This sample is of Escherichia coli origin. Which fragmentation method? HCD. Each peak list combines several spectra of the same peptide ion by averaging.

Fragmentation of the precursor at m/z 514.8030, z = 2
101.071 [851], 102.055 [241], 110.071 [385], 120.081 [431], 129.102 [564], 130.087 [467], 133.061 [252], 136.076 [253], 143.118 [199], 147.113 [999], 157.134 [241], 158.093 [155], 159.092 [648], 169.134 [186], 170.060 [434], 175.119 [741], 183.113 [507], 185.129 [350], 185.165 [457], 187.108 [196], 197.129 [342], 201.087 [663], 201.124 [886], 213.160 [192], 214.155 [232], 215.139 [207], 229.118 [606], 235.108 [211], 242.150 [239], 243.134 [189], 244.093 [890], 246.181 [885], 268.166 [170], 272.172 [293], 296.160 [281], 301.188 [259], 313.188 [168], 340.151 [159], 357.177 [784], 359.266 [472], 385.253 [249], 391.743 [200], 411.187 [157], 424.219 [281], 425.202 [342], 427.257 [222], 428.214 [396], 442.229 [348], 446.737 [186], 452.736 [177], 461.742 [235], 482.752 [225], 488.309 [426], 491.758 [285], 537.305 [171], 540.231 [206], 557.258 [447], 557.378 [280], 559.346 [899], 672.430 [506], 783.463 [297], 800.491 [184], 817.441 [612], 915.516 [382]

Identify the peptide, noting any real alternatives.
LDQLAEIVK
Confidence: 99%

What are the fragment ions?
101.071 is imm. Q | 102.055 is imm. E | 129.102 is y1-H2O | 130.087 is y1-NH3 | 147.113 is y1 | 201.124 is a2 | 229.118 is b2 | 246.181 is y2 | 313.188 is internal-QLA | 340.151 is b3-NH3 | 357.177 is b3 | 359.266 is y3 | 391.743 is y7-H2O++ | 427.257 is internal-LAEI | 428.214 is internal-DQLA | 442.229 is internal-QLAE | 488.309 is y4 | 559.346 is y5 | 672.430 is y6 | 783.463 is y7-NH3 | 800.491 is y7 | 915.516 is y8

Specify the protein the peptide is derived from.
Ribosome-binding ATPase YchF (ychF, P0ABU2), residues 51 to 59.

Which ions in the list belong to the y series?
y1, y2, y3, y4, y5, y6, y7 and y8.